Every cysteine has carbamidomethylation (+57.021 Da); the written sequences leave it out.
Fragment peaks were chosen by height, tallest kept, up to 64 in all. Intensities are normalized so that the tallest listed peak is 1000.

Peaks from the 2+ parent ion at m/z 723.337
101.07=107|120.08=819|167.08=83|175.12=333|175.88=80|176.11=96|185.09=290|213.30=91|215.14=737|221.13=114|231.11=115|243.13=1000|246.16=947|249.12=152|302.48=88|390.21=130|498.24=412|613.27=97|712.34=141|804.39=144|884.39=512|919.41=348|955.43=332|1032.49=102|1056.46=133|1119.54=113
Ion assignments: 243.13 -> b2, 246.16 -> y2, 120.08 -> immonium F, 215.14 -> a2, 884.39 -> y8, 498.24 -> y4, 175.12 -> y1, 955.43 -> y9, 249.12 -> int. FT, 712.34 -> y6, 1056.46 -> y10, 390.21 -> b3, 231.11 -> int. FT-H2O, 221.13 -> int. FT-CO, 613.27 -> y5
Peptide call: LEFTAGDVDHDAR
Est. probability: 99%
Formula: C61H92N18O23; Explained intensity: 79%; Backbone bonds with an ion: 9 of 12; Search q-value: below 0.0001; Precursor neutral mass: 1444.659 Da

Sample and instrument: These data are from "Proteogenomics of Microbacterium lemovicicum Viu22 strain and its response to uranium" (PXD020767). The biological material was derived from Microbacterium sp. LEw-1055. The sample was digested using trypsin. MS used: Q Exactive HF.